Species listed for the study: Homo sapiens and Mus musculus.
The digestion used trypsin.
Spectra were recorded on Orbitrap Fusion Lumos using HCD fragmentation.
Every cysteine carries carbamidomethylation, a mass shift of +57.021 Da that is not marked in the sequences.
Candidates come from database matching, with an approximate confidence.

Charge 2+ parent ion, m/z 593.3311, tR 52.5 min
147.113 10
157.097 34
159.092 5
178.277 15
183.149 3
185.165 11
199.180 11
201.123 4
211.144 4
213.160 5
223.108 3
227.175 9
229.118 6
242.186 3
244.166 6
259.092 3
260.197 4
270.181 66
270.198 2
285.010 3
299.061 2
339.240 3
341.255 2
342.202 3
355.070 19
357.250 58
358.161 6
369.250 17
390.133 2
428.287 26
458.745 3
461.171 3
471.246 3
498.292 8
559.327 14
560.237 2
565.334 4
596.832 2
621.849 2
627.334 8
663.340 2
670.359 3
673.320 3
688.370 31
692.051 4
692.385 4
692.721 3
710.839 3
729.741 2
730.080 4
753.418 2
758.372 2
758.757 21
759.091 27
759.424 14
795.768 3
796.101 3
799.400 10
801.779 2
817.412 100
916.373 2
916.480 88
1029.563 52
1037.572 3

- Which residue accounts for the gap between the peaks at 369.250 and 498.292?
  Measured gap 129.042 versus residue mass 129.043: a match to glutamate (E).

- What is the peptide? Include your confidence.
  (+43.01)-ILVEEMAPLK
Probability correct: 90%

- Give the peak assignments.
  147.113 → y1
157.097 → b1
183.149 → PL-CO internal
185.165 → LV-CO internal
201.123 → VE-CO internal
211.144 → PL internal
213.160 → LV internal
229.118 → VE internal
242.186 → a2
259.092 → EE internal
260.197 → y2
270.181 → b2
339.240 → y3-H2O
341.255 → a3
342.202 → LVE internal
357.250 → y3
358.161 → VEE internal
369.250 → b3
390.133 → EEM internal
428.287 → y4
458.745 → y8++
461.171 → EEMA internal
471.246 → LVEE internal
498.292 → b4
559.327 → y5
627.334 → b5
670.359 → y6-H2O
688.370 → y6
758.372 → b6
799.400 → y7-H2O
817.412 → y7
916.480 → y8
1029.563 → y9

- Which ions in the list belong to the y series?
  y1, y2, y3, y4, y5, y6, y7, y8 and y9.

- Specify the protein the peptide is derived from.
  Zinc finger and SCAN domain-containing protein 26 (ZSCAN26, Q16670, Homo sapiens), residues 149 to 158.